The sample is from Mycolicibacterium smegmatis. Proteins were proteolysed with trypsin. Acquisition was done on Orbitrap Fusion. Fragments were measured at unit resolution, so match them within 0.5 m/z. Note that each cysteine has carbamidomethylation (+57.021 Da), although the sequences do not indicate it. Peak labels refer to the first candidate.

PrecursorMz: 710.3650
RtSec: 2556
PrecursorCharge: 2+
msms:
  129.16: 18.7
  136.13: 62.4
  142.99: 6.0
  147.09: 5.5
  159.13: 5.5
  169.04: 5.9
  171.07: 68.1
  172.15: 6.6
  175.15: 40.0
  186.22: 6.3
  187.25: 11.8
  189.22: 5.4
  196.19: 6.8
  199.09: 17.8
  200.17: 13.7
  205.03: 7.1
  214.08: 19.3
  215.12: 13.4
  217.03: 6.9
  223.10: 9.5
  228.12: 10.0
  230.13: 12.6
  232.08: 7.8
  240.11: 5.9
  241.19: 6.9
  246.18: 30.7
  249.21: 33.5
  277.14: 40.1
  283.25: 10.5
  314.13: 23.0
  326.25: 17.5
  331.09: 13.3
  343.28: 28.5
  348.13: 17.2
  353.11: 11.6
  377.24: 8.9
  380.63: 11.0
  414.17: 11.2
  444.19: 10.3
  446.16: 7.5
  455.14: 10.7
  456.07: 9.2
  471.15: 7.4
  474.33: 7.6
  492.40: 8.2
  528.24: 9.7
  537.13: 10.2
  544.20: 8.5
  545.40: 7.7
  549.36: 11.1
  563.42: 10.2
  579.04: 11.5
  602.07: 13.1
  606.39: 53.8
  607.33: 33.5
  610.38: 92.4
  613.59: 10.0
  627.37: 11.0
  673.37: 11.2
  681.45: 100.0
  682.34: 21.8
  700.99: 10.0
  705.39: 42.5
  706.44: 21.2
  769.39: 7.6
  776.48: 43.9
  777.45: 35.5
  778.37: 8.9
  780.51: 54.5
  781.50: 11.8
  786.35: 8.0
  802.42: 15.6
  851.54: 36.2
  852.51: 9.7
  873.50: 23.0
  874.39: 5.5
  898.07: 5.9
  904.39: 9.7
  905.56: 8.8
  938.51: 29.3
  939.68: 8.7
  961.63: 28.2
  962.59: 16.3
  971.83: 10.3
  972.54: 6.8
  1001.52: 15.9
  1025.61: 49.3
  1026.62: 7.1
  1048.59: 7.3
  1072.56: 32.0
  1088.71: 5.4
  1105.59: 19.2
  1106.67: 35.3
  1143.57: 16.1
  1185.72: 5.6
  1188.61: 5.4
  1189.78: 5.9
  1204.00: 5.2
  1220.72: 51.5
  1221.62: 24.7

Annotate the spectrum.
y1 = 175.15 | y2-H2O = 228.12 | y2 = 246.18 | a2 = 249.21 | b2 = 277.14 | b3 = 348.13 | y4 = 474.33 | y7 = 673.37 | y8 = 802.42 | y9 = 873.50 | y9 13C = 874.39 | y10 = 1001.52 | y11 = 1072.56 | y12 = 1143.57

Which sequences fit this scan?
* YLAAQAEAGAIDAR, 0.99

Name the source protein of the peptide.
Xanthine dehydrogenase (MSMEG_0743, A0QQG1), residues 259 to 272; the same sequence is also encoded elsewhere (other genes: 1).

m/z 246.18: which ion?
That peak, m/z 246.18, is y2: the last 2 residues (AR), charge 1+.

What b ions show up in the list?
b2 and b3.